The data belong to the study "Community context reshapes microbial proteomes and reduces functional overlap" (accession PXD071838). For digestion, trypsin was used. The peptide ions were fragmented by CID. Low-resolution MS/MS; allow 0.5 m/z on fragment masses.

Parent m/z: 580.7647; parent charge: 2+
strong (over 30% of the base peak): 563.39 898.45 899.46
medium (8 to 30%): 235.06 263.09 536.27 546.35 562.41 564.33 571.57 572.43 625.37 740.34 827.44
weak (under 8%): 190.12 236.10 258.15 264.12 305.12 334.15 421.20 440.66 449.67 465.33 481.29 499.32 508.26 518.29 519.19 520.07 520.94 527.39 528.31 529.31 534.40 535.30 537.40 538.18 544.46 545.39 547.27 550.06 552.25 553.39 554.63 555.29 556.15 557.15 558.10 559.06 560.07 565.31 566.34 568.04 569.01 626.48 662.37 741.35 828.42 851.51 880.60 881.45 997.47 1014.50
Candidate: YVASDGSGNYK
How sure: 99%
PTMs: none | Molecular formula: C50H73N13O19 | Monoisotopic mass: 1159.5146 Da | Precursor mass error: +0.2 ppm | Cleavages seen: 5 of 10 | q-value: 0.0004 | Source protein: Uncharacterized protein (SAMN02745229_03759, A0A1M6EN11) | Protein positions: 328-338 | Taxon: Butyrivibrio fibrisolvens | Neutral mass: 1159.515 Da | Order taken from the database: Y1-V2, G6-S7, G8-K11
Assigned peaks:
- y_4, 481.29
- y_6, 625.37
- y_7, 740.34
- y_8, 827.44
- y_9, 898.45
- b_2, 263.09
- b_3, 334.15
- b_4, 421.20
- b_5, 536.27
- b_5-H2O, 518.29
- a_2, 235.06
- precursor-H2O(2+), 571.57
- b_5 isotope, 537.40
- y_6 isotope, 626.48
- y_7 isotope, 741.35
- y_8 isotope, 828.42
- y_9 isotope, 899.46